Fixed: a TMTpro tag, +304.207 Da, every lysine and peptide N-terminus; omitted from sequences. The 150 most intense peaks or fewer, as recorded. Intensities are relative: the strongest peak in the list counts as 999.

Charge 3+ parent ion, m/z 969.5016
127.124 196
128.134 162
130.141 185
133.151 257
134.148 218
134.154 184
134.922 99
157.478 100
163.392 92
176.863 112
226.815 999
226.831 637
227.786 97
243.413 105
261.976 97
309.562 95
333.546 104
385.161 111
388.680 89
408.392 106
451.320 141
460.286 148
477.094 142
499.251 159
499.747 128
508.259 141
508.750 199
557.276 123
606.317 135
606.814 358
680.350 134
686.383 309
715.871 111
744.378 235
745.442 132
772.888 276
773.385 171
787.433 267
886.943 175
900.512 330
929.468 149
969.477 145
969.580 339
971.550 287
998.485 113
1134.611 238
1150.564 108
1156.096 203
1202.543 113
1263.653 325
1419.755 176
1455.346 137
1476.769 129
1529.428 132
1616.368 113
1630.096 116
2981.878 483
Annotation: 460.29 -> y4 | 686.38 -> y6 | 787.43 -> y7 | 900.51 -> y8 | 971.55 -> y9 | 1134.61 -> y10 | 1263.65 -> y11 | 1419.76 -> y13 | 1476.77 -> y14 | 929.47 -> b6 | 508.75 -> b7(2+) | 557.28 -> b8(2+) | 606.81 -> b9(2+) | 680.35 -> b10(2+) | 715.87 -> b11(2+) | 744.38 -> b12(2+) | 772.89 -> b13(2+) | 886.94 -> b15(2+) | 998.49 -> b7-H2O | 1150.56 -> b20-H2O(2+) | 127.12 -> tag reporter | 128.13 -> tag reporter | 130.14 -> tag reporter | 133.15 -> tag reporter | 134.15 -> tag reporter | 134.15 -> tag reporter | 773.39 -> b13(2+)+i
ID: N[Deamidated]HDTGVSPVFAGGVEYAITPEIATR (0.85)
PTMs: deamidation on N1; Formula: C123[13C]7H201N31[15N]2O42; Calculated monoisotopic mass: 2905.4782 Da; Precursor error: +1.6 ppm; Intensity explained: 50%; Bond coverage: 15 of 24; Neutral mass: 2905.483 Da

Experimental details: The sample was digested using trypsin. MS used: Orbitrap Fusion Lumos.